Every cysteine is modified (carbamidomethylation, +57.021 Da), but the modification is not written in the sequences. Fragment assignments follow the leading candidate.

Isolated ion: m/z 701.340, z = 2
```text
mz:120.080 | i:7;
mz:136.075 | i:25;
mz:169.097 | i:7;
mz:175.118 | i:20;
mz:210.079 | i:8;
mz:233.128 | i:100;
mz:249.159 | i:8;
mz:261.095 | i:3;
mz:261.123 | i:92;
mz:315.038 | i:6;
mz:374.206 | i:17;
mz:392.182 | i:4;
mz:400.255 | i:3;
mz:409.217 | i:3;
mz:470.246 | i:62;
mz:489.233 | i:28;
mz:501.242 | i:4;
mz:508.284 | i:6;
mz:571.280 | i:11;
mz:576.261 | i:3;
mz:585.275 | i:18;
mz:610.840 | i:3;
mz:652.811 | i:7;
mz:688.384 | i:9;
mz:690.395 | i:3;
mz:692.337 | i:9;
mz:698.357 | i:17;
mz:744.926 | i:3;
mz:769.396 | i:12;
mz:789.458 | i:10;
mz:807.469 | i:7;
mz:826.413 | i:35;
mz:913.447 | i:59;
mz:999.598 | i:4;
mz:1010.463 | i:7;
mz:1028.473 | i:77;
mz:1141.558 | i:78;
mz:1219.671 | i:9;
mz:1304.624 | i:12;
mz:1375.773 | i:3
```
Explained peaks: 136.075 imm. Y | 175.118 y1 | 233.128 a2 | 261.123 b2 | 374.206 b3 | 392.182 int(YLD) | 470.246 y4 | 489.233 b4 | 571.280 y11++ | 576.261 b5 | 585.275 y5 | 652.811 y12++ | 692.337 precursor-H2O++ | 698.357 y6 | 769.396 y7 | 826.413 y8 | 913.447 y9 | 1010.463 y10-H2O | 1028.473 y10 | 1141.558 y11 | 1304.624 y12
Plausible peptides:
1. PYLDSGALDGTHR | 0.99
Theoretical neutral mass: 1400.6684 Da; Cleavages seen: 10 of 12; Protein match: CMP-N-acetylneuraminate-beta-galactosamide-alpha-2,3-sialyltransferase 2 (ST3GAL2, Q16842); Precursor neutral mass: 1400.665 Da

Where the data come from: The sample material stems from Homo sapiens. For these spectra the fragmentation method was HCD.